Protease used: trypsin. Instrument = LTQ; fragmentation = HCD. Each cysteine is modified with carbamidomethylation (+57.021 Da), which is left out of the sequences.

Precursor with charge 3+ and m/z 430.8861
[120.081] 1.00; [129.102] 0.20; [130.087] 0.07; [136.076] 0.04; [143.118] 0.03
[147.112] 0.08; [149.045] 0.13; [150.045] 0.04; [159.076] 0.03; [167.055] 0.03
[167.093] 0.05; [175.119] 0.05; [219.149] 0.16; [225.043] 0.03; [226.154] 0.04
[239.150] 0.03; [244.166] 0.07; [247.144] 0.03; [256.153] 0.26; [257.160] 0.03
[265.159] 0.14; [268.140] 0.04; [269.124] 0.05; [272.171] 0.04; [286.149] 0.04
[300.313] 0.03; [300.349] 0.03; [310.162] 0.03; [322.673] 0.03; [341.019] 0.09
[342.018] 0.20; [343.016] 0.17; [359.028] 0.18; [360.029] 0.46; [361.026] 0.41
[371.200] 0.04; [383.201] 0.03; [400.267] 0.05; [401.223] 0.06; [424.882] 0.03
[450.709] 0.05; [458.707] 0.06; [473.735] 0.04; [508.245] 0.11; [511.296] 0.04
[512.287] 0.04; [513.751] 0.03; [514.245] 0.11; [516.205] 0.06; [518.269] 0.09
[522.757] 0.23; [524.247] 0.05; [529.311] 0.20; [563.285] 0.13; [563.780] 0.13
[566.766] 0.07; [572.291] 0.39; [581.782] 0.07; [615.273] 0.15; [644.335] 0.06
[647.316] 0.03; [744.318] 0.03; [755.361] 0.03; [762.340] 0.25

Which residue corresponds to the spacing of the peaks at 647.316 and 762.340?
With a residue mass of 115.027, aspartate (D) matches the gap of 115.024.

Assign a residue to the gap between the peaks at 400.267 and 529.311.
The distance between the peaks is 129.044, which fits the residue mass of glutamate (E), 129.043.

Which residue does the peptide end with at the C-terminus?
K, that is, lysine.

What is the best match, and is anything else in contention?
FVRDEDERPK
Chance of being right: 99%

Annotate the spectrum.
| m/z | ion |
|---|---|
| 147.112 | y1 |
| 244.166 | y2 |
| 400.267 | y3 |
| 529.311 | y4 |
| 265.159 | y4^2 |
| 644.335 | y5 |
| 322.673 | y5^2 |
| 522.757 | y8^2 |
| 572.291 | y9^2 |
| 247.144 | b2 |
| 518.269 | b4 |
| 647.316 | b5 |
| 762.340 | b6 |
| 524.247 | b8^2 |
| 129.102 | y1-H2O |
| 130.087 | y1-NH3 |
| 226.154 | y2-H2O |
| 511.296 | y4-H2O |
| 512.287 | y4-NH3 |
| 256.153 | y4-H2O^2 |
| 755.361 | y6-H2O |
| 513.751 | y8-H2O^2 |
| 514.245 | y8-NH3^2 |
| 563.285 | y9-H2O^2 |
| 563.780 | y9-NH3^2 |
| 219.149 | a2 |
| 424.882 | prec-H2O^3 |
| 268.140 | int. ER-H2O |
| 286.149 | int. ER |
| 383.201 | int. ERP |
| 516.205 | int. RDED |
| 120.081 | F immonium |

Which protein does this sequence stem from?
Naringenin,2-oxoglutarate 3-dioxygenase (F3H, Q9S818), residues 19 to 28; it is shared, with other genes numbering 3.

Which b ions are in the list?
b2, b4, b5, b6 and b8.